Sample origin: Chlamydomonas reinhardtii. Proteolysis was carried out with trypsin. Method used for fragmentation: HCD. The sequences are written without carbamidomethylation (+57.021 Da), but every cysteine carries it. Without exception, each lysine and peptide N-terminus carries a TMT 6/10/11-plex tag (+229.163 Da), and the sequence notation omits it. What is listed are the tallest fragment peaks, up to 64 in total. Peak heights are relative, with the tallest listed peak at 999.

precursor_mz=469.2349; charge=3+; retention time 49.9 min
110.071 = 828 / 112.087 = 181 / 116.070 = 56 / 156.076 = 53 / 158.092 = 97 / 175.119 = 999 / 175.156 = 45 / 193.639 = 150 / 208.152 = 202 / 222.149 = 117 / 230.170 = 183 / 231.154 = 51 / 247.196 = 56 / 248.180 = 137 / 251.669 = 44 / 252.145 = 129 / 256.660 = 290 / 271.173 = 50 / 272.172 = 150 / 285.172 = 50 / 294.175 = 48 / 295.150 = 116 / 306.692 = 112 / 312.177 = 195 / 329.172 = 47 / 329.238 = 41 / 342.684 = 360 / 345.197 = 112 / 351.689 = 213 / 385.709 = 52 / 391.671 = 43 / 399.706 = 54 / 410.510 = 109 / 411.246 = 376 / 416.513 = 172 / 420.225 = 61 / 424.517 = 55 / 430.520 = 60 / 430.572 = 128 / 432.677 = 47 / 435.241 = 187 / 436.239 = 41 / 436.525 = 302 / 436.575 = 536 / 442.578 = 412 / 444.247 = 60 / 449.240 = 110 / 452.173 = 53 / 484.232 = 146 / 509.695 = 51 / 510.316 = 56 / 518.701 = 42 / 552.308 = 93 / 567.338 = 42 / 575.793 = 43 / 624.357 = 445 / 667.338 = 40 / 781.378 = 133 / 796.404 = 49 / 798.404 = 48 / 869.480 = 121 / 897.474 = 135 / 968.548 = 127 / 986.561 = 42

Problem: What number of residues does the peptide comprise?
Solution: Peptide length = 11 residues.

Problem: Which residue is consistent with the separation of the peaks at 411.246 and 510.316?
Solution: Here the gap is 99.070, a match for valine (V) with its residue mass of 99.068.

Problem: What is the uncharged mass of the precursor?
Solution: 1404.683 Da, calculated as (m/z − 1.00728) × 3.

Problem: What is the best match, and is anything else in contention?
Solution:
1) RGS[+79.9663]GDGGVVHR, 0.99

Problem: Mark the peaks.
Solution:
* 110.071 = Imm-H
* 112.087 = Imm-R-NH3
* 158.092 = y_1-NH3
* 175.119 = y_1
* 193.639 = b_1++
* 222.149 = b_2++
* 230.170 = tag ion
* 256.660 = b_3-H3PO4++
* 285.172 = b_4-H3PO4++
* 295.150 = y_2-NH3
* 312.177 = y_2
* 342.684 = b_5-H3PO4++
* 391.671 = b_5++
* 399.706 = b_7-H3PO4++
* 411.246 = y_3
* 436.575 = precursor-H3PO4+++
* 449.240 = b_8-H3PO4++
* 510.316 = y_4
* 567.338 = y_5
* 624.357 = y_6
* 796.404 = y_8
* 798.404 = b_7-H3PO4
* 897.474 = b_8-H3PO4

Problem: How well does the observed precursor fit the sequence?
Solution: We calculate m/z 469.2348, so the error is +0.2 ppm.

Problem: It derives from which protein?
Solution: PAS domain-containing protein (CHLRE_08g362000v5, A0A2K3DGL0), residues 1413 to 1423.

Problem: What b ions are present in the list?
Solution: b1, b2 and b5.

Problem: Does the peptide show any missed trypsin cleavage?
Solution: 1 found, after R1.